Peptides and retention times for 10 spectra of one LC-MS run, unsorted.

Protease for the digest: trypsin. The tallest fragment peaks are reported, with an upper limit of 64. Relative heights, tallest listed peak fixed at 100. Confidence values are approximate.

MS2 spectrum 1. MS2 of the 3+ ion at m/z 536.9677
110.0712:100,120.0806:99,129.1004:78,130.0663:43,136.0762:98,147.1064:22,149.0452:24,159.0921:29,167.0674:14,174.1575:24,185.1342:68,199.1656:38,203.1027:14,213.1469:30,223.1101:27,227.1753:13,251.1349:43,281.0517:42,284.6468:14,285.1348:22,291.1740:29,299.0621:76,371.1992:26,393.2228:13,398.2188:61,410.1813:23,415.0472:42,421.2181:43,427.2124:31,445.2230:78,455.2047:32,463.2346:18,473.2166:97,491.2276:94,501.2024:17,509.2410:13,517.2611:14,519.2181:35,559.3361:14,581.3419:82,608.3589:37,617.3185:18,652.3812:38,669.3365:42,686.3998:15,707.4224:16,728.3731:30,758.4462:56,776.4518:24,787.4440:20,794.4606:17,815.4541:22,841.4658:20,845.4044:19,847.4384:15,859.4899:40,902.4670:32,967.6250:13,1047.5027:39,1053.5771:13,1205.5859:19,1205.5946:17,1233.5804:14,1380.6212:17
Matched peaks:
m/z 371.1992: y3
m/z 581.3419: y5
m/z 291.1740: y5++
m/z 652.3812: y6
m/z 815.4541: y7
m/z 902.4670: y8
m/z 398.2188: b3
m/z 608.3589: b5
m/z 707.4224: b6
m/z 794.4606: b7
m/z 776.4518: b7-H2O
m/z 110.0712: H immonium
m/z 120.0806: F immonium
m/z 136.0762: Y immonium
Peptide matches:
- IHFPLVSYAPIHSK (confidence 99%)
Eluted at 37.8 min

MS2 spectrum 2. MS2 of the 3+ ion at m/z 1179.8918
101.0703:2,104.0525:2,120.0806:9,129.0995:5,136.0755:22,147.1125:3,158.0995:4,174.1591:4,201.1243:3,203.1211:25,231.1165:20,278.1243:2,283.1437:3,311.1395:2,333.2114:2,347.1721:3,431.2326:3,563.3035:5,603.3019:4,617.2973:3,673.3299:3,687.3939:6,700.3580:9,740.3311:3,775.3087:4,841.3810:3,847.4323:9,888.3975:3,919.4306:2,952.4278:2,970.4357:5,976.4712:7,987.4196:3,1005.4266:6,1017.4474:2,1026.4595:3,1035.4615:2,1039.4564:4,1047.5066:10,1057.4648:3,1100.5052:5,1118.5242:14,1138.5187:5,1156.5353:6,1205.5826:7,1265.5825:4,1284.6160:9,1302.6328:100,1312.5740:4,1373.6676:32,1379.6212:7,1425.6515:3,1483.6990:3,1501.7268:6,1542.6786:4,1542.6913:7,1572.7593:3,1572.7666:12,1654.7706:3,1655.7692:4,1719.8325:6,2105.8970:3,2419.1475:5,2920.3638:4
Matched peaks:
m/z 147.1125: y1
m/z 333.2114: y3
m/z 563.3035: y5
m/z 700.3580: y6
m/z 847.4323: y7
m/z 976.4712: y8
m/z 1047.5066: y9
m/z 1205.5826: y11
m/z 603.3019: y11++
m/z 1302.6328: y12
m/z 1373.6676: y13
m/z 1501.7268: y14
m/z 1572.7666: y15
m/z 1719.8325: y16
m/z 231.1165: b2
m/z 431.2326: b4
m/z 617.2973: b6
m/z 1005.4266: b10
m/z 1265.5825: b12
m/z 1379.6212: b14
m/z 1542.6786: b15
m/z 1655.7692: b16
m/z 1284.6160: y12-H2O
m/z 1483.6990: y14-H2O
m/z 987.4196: b10-H2O
m/z 1100.5052: b11-H2O
m/z 203.1211: a2
m/z 201.1243: int LS
m/z 283.1437: int YF-CO
m/z 311.1395: int YF
m/z 347.1721: int FAQ
m/z 101.0703: Q immonium
m/z 104.0525: M immonium
m/z 120.0806: F immonium
m/z 136.0755: Y immonium
Peptide matches:
- MVLSGEGSDEIFGGYLYFAQAPSAAEFHTESVK (confidence 99%)
Eluted at 68.1 min

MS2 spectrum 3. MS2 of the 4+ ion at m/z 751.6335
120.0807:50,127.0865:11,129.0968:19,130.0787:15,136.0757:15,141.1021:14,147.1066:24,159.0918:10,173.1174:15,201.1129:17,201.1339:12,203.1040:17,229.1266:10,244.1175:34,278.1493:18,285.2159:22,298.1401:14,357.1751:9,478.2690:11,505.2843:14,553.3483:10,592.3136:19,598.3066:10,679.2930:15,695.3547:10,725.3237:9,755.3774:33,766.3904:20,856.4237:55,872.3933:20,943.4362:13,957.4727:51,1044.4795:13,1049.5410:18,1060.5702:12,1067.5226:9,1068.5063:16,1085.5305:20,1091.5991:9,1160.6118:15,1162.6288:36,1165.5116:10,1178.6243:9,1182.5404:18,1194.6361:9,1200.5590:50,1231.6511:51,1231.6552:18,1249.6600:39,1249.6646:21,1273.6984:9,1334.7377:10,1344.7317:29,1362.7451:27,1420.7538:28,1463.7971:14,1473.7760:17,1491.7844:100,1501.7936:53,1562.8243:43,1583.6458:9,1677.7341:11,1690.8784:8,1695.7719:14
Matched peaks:
m/z 478.2690: y4
m/z 592.3136: y5
m/z 755.3774: y6
m/z 856.4237: y7
m/z 957.4727: y8
m/z 1085.5305: y9
m/z 1200.5590: y10
m/z 298.1401: b3
m/z 766.3904: b7
m/z 1049.5410: b10
m/z 1162.6288: b11
m/z 1249.6600: b12
m/z 1362.7451: b13
m/z 1491.7844: b14
m/z 1562.8243: b15
m/z 1690.8784: b17
m/z 1067.5226: y9-H2O
m/z 1068.5063: y9-NH3
m/z 1182.5404: y10-H2O
m/z 1231.6511: b12-H2O
m/z 1344.7317: b13-H2O
m/z 1473.7760: b14-H2O
m/z 141.1021: a2
m/z 1463.7971: a14
m/z 203.1040: int TT
m/z 357.1751: int IDQ
m/z 695.3547: int PEALFH
m/z 120.0807: F immonium
m/z 136.0757: Y immonium
Peptide matches:
- APEALFHPSVLSLEAAGIDQTTYNSIMK (confidence 99%)
Eluted at 64.0 min

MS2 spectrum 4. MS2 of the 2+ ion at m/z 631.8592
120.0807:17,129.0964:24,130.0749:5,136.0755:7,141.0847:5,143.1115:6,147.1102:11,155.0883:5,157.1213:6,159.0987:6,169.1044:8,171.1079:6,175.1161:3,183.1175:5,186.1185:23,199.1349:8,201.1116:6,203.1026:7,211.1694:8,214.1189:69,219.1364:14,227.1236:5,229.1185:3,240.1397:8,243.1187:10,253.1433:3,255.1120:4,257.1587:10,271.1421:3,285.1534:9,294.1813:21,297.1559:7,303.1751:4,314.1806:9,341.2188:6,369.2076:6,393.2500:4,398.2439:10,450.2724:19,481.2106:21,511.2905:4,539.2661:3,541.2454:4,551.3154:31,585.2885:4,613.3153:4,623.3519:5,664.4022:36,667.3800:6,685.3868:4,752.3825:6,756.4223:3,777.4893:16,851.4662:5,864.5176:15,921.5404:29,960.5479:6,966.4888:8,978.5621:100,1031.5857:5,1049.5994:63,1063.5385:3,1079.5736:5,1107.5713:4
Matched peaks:
m/z 147.1102: y1
m/z 294.1813: y2
m/z 393.2500: y3
m/z 450.2724: y4
m/z 551.3154: y5
m/z 664.4022: y6
m/z 777.4893: y7
m/z 864.5176: y8
m/z 921.5404: y9
m/z 978.5621: y10
m/z 1049.5994: y11
m/z 214.1189: b3
m/z 285.1534: b4
m/z 960.5479: y10-H2O
m/z 1031.5857: y11-H2O
m/z 257.1587: a4
m/z 623.3519: precursor-NH3++
m/z 120.0807: F immonium
Peptide matches:
- GGVAGGSILTGVFK (confidence 99%)
Eluted at 49.2 min

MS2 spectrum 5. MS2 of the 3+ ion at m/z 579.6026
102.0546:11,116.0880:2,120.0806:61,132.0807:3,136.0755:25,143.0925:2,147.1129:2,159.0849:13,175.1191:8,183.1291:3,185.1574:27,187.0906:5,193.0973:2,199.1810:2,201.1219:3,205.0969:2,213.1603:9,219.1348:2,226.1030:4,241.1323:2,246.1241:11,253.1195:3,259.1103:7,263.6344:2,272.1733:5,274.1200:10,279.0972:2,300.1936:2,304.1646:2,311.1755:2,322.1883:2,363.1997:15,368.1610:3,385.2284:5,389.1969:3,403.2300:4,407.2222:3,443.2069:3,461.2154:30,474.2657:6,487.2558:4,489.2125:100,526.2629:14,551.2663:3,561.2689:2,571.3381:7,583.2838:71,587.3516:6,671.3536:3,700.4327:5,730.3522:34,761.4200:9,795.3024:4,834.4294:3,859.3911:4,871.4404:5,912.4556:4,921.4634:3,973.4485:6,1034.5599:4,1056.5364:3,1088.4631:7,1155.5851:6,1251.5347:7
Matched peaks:
m/z 175.1191: y1
m/z 363.1997: y3
m/z 526.2629: y4
m/z 263.6344: y4++
m/z 583.2838: y5
m/z 730.3522: y6
m/z 859.3911: y7
m/z 973.4485: y8
m/z 1088.4631: y9
m/z 1251.5347: y10
m/z 213.1603: b2
m/z 300.1936: b3
m/z 205.0969: int FG
m/z 246.1241: int SW-CO
m/z 274.1200: int SW
m/z 279.0972: int YD
m/z 368.1610: int FGY
m/z 102.0546: E immonium
m/z 120.0806: F immonium
m/z 136.0755: Y immonium
Peptide matches:
- LVSWYDNEFGYSTR (confidence 99%)
Eluted at 46.2 min

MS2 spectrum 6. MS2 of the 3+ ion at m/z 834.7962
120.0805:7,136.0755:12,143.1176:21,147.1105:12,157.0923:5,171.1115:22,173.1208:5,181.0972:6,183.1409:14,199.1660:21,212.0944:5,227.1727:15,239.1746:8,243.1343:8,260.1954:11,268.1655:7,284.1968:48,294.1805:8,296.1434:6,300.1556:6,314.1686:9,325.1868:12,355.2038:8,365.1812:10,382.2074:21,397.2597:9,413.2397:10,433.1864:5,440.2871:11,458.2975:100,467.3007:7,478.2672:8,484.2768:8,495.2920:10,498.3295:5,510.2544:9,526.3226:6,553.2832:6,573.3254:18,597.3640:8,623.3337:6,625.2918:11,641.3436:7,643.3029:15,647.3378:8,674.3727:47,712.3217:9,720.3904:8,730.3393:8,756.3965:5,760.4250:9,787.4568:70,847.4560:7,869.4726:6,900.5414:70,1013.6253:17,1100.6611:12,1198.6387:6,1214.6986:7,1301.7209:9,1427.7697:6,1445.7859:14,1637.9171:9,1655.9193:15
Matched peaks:
m/z 147.1105: y1
m/z 260.1954: y2
m/z 458.2975: y4
m/z 573.3254: y5
m/z 674.3727: y6
m/z 787.4568: y7
m/z 900.5414: y8
m/z 1013.6253: y9
m/z 1100.6611: y10
m/z 1214.6986: y11
m/z 1301.7209: y12
m/z 1445.7859: y14
m/z 1655.9193: y16
m/z 171.1115: b2
m/z 284.1968: b3
m/z 526.3226: b5
m/z 597.3640: b6
m/z 760.4250: b7
m/z 847.4560: b8
m/z 440.2871: y4-H2O
m/z 1427.7697: y14-H2O
m/z 1637.9171: y16-H2O
m/z 143.1176: a2
m/z 498.3295: a5
m/z 243.1343: int LE
m/z 268.1655: int PLG
m/z 314.1686: int LEA
m/z 136.0755: Y immonium
Peptide matches:
- GILLEAYSPLGSSNSLLLTDPTIK (confidence 99%)
Eluted at 75.8 min

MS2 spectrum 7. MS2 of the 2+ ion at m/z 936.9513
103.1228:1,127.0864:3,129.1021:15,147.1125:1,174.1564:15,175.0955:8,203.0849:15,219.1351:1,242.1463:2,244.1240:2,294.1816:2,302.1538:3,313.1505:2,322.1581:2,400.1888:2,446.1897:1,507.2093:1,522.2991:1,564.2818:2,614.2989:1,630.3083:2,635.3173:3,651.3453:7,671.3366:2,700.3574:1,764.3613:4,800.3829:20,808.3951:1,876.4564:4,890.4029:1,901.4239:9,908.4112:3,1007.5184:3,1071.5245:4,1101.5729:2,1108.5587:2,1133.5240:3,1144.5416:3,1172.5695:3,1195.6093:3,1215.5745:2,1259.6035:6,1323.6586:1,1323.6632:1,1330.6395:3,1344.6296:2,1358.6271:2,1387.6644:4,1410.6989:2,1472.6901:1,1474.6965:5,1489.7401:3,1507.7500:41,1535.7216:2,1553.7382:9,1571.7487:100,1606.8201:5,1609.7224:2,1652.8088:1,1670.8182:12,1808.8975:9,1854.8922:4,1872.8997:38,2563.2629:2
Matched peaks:
m/z 322.1581: y2
m/z 564.2818: y4
m/z 635.3173: y5
m/z 764.3613: y6
m/z 901.4239: y7
m/z 1071.5245: y9
m/z 1172.5695: y10
m/z 1259.6035: y11
m/z 630.3083: y11++
m/z 1330.6395: y12
m/z 1387.6644: y13
m/z 1474.6965: y14
m/z 1571.7487: y15
m/z 1670.8182: y16
m/z 203.0849: b2
m/z 302.1538: b3
m/z 614.2989: b7
m/z 1195.6093: y11-CH4SO
m/z 1323.6632: y13-CH4SO
m/z 1410.6989: y14-CH4SO
m/z 1507.7500: y15-CH4SO
m/z 1553.7382: y15-H2O
m/z 1606.8201: y16-CH4SO
m/z 1652.8088: y16-H2O
m/z 1872.8997: precursor
m/z 313.1505: int PSGA
Peptide matches:
- AMVPSGASTGIHEALEM[+15.9949]R (confidence 99%)
Eluted at 24.1 min

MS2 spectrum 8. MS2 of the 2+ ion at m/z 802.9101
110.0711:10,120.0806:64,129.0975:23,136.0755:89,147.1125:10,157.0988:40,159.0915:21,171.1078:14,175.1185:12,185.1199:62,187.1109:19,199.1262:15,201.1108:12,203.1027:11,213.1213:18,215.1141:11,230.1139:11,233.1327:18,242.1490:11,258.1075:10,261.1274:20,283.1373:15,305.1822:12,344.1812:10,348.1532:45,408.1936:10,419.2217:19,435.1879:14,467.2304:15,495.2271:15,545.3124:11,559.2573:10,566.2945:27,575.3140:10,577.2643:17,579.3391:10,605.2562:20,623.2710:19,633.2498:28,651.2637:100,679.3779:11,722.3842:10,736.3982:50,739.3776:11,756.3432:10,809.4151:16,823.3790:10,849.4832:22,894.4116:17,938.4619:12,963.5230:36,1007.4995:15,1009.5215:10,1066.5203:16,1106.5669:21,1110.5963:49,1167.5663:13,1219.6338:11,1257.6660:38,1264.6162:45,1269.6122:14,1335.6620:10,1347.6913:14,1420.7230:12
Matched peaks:
m/z 147.1125: y1
m/z 305.1822: y3
m/z 419.2217: y4
m/z 566.2945: y5
m/z 679.3779: y6
m/z 736.3982: y7
m/z 849.4832: y8
m/z 963.5230: y9
m/z 1110.5963: y10
m/z 1257.6660: y11
m/z 1420.7230: y12
m/z 348.1532: b3
m/z 495.2271: b4
m/z 756.3432: b6
m/z 187.1109: y2-NH3
m/z 157.0988: a2
m/z 467.2304: a4
m/z 408.1936: int PYF
m/z 120.0806: F immonium
m/z 136.0755: Y immonium
Peptide matches:
- SPYFFNLGLFNTGK (confidence 99%)
Eluted at 73.1 min

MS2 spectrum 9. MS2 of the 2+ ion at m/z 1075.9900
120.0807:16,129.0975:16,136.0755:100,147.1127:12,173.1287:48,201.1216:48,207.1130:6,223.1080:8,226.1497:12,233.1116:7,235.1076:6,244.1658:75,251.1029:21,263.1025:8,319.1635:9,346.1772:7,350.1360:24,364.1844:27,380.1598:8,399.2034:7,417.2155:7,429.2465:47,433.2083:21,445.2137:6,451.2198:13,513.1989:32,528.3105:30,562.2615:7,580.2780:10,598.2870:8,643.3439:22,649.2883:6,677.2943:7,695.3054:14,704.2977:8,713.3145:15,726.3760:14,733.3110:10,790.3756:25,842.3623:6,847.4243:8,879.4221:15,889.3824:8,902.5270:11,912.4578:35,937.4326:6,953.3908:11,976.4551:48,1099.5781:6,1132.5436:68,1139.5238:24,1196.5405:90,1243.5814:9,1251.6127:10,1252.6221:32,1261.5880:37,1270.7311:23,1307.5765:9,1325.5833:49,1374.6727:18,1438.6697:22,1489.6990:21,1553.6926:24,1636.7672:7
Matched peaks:
m/z 147.1127: y1
m/z 244.1658: y2
m/z 429.2465: y4
m/z 528.3105: y5
m/z 643.3439: y6
m/z 790.3756: y7
m/z 976.4551: y8
m/z 1139.5238: y9
m/z 1196.5405: y10
m/z 1325.5833: y11
m/z 1438.6697: y12
m/z 1553.6926: y13
m/z 201.1216: b2
m/z 364.1844: b3
m/z 451.2198: b4
m/z 598.2870: b5
m/z 713.3145: b6
m/z 726.3760: y7-CH4SO
m/z 912.4578: y8-CH4SO
m/z 1132.5436: y10-CH4SO
m/z 1261.5880: y11-CH4SO
m/z 1307.5765: y11-H2O
m/z 1374.6727: y12-CH4SO
m/z 1489.6990: y13-CH4SO
m/z 1636.7672: y14-CH4SO
m/z 346.1772: b3-H2O
m/z 433.2083: b4-H2O
m/z 580.2780: b5-H2O
m/z 695.3054: b6-H2O
m/z 937.4326: b8-H2O
m/z 173.1287: a2
m/z 207.1130: int SF-CO
m/z 223.1080: int YS-CO
m/z 235.1076: int SF
m/z 251.1029: int YS
m/z 263.1025: int FD
m/z 350.1360: int SFD
m/z 513.1989: int YSFD
m/z 120.0807: F immonium
m/z 136.0755: Y immonium
Peptide matches:
- SLYSFDLEGYWM[+15.9949]DVGQPK (confidence 99%)
Eluted at 67.3 min

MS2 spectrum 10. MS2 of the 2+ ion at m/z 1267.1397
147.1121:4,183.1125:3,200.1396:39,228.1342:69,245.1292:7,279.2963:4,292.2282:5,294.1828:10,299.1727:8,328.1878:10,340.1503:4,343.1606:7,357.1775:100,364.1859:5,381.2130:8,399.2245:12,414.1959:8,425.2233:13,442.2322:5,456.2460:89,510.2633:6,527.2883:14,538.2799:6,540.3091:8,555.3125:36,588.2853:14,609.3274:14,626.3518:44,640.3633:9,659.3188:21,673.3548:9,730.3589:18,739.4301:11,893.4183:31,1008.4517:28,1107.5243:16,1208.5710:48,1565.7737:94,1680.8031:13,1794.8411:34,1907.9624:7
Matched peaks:
m/z 147.1121: y1
m/z 294.1828: y2
m/z 425.2233: y3
m/z 588.2853: y4
m/z 659.3188: y5
m/z 730.3589: y6
m/z 893.4183: y7
m/z 1008.4517: y8
m/z 1107.5243: y9
m/z 1208.5710: y10
m/z 1565.7737: y13
m/z 1680.8031: y14
m/z 1794.8411: y15
m/z 228.1342: b2
m/z 357.1775: b3
m/z 456.2460: b4
m/z 555.3125: b5
m/z 626.3518: b6
m/z 739.4301: b7
m/z 340.1503: b3-NH3
m/z 538.2799: b5-NH3
m/z 609.3274: b6-NH3
m/z 200.1396: a2
m/z 245.1292: int PF
m/z 299.1727: int AIN
m/z 328.1878: int EVV
m/z 343.1606: int IND
m/z 399.2245: int EVVA
m/z 414.1959: int AIND
m/z 673.3548: int PFITVD
Peptide matches:
- NIEVVAINDPFITVDYAAYMFK (confidence 99%)
Eluted at 87.1 min